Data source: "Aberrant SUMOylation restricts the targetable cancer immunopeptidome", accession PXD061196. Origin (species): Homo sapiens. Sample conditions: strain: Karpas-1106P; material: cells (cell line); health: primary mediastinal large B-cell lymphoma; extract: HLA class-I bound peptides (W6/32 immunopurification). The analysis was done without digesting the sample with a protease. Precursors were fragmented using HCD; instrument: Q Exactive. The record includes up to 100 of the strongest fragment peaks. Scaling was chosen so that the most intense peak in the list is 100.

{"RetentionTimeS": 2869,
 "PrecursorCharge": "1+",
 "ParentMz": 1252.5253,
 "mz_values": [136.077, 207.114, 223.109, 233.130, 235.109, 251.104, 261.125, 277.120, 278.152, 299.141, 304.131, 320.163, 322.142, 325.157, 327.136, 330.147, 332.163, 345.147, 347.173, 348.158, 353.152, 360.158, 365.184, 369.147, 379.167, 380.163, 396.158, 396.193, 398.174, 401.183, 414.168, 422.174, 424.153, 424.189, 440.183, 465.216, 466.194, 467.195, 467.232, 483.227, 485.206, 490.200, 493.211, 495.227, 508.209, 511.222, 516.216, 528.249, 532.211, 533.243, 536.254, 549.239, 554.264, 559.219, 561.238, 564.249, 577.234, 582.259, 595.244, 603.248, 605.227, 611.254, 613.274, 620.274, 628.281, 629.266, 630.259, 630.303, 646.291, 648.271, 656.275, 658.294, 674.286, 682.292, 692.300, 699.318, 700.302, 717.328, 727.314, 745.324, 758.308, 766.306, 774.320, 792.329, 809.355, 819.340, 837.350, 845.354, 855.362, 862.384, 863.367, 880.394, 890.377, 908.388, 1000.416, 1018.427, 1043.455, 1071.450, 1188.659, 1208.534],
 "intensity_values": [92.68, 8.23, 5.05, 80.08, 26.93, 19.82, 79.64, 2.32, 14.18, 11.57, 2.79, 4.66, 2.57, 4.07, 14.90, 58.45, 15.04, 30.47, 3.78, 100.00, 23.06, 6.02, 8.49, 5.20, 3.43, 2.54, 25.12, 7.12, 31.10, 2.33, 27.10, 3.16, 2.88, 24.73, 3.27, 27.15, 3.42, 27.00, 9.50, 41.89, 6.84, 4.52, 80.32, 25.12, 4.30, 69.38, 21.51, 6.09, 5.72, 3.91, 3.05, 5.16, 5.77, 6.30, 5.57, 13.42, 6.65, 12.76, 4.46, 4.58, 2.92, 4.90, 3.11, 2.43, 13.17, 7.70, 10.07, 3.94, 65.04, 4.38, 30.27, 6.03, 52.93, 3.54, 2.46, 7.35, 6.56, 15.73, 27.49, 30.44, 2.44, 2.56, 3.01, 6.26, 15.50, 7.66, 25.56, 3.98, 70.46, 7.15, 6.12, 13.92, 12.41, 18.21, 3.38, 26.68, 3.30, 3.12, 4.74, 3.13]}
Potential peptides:
1. YAYPYSYYY (prob. 99%)
Mods: none
Chemical formula: C65H73N9O17
Precursor error: +4.5 ppm
Matched intensity: 52%
Cleavages seen: 7 of 8
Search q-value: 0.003
Protein's organism: Homo sapiens
Measured neutral mass: 1251.518 Da
Order not shown by the fragments: Y1-A2
Fragment ions: 345.147 is y2 +YY | 508.209 is y3 +Y | 595.244 is y4 +S | 758.308 is y5 +Y | 855.362 is y6 +P | 1018.427 is y7 +Y | 235.109 is b2 +YA | 398.174 is b3 +Y | 495.227 is b4 +P | 658.294 is b5 +Y | 745.324 is b6 +S | 908.388 is b7 +Y | 1071.450 is b8 +Y | 327.136 is y2-H2O | 490.200 is y3-H2O | 577.234 is y4-H2O | 837.350 is y6-H2O | 1000.416 is y7-H2O | 727.314 is b6-H2O | 890.377 is b7-H2O | 207.114 is a2 | 467.232 is a4 | 717.328 is a6 | 880.394 is a7 | 1043.455 is a8 | 330.147 is int PYS-H2O | 332.163 is int AYP | 348.158 is int PYS | 396.158 is int YSY-H2O | 414.168 is int YSY | 424.189 is int YPY | 511.222 is int YPYS | 674.286 is int PYSYY | 136.077 is Imm-Y